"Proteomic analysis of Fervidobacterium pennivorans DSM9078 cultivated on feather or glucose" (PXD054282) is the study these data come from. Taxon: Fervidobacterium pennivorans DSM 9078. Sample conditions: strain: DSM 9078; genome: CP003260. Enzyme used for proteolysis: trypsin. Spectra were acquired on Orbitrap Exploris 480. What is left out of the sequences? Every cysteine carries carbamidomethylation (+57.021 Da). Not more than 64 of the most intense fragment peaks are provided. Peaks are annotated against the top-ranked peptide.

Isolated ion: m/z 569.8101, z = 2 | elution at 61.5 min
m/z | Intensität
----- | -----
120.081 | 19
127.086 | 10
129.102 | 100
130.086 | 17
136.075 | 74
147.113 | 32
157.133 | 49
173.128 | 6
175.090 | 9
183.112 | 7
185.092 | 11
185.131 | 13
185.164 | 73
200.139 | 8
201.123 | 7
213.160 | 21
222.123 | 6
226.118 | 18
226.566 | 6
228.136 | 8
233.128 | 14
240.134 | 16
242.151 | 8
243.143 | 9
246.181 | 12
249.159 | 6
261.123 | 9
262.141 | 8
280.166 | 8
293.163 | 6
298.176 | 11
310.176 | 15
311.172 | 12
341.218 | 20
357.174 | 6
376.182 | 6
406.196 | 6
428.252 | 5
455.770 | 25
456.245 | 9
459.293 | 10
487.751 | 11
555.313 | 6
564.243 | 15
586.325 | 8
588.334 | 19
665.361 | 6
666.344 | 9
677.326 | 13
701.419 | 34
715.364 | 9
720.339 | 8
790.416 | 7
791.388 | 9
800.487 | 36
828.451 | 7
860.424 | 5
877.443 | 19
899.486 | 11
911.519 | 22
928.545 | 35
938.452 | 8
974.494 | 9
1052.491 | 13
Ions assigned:
| m/z | ion |
|---|---|
| 147.113 | y1 |
| 310.176 | y2 |
| 586.325 | y4 |
| 715.364 | y5 |
| 828.451 | y6 |
| 899.486 | y7 |
| 240.134 | b2 |
| 311.172 | b3 |
| 129.102 | y1-18 |
| 130.086 | y1-17 |
| 222.123 | b2-18 |
| 293.163 | b3-18 |
| 974.494 | b8-18 |
| 487.751 | b8-18^2+ |
| 406.196 | int(LEY) |
| 136.075 | imm Y |
Match: (pyro)-QKALEYLYK - firm
Backbone bonds with an ion: 6 of 8
Observed mass: 1137.606 Da